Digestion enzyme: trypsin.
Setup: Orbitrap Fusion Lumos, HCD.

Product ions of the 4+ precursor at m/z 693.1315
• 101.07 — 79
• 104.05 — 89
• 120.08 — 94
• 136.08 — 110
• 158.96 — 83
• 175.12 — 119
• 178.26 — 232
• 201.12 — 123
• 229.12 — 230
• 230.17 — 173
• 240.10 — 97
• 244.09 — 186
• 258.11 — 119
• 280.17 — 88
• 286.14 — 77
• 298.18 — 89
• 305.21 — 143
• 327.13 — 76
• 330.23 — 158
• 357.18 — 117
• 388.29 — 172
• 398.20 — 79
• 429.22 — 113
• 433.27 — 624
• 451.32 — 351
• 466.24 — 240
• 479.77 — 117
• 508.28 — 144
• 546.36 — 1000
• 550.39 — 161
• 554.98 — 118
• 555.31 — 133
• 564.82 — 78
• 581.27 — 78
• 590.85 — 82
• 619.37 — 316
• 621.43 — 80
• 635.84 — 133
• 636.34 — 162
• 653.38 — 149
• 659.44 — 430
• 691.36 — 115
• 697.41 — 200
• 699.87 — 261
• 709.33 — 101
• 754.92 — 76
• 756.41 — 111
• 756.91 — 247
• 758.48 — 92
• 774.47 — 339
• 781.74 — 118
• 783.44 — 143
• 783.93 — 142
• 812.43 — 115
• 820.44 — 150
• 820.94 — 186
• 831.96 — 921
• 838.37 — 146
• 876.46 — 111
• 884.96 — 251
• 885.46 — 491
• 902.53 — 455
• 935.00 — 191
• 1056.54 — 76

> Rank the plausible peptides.
(tmtpro)-QLLDQVEQIQK(tmtpro)EQDYQR
Chance of being right: 0.99

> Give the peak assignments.
175.12 is y1 | 466.24 is y3 | 581.27 is y4 | 709.33 is y5 | 838.37 is y6 | 635.84 is y7²⁺ | 699.87 is y8²⁺ | 756.41 is y9²⁺ | 820.44 is y10²⁺ | 884.96 is y11²⁺ | 433.27 is b1 | 546.36 is b2 | 659.44 is b3 | 774.47 is b4 | 902.53 is b5 | 691.36 is y8-NH3²⁺ | 357.18 is int(LDQ) | 101.07 is imm Q | 136.08 is imm Y | 305.21 is intact tag | 636.34 is y7²⁺ isotope | 820.94 is y10²⁺ isotope | 885.46 is y11²⁺ isotope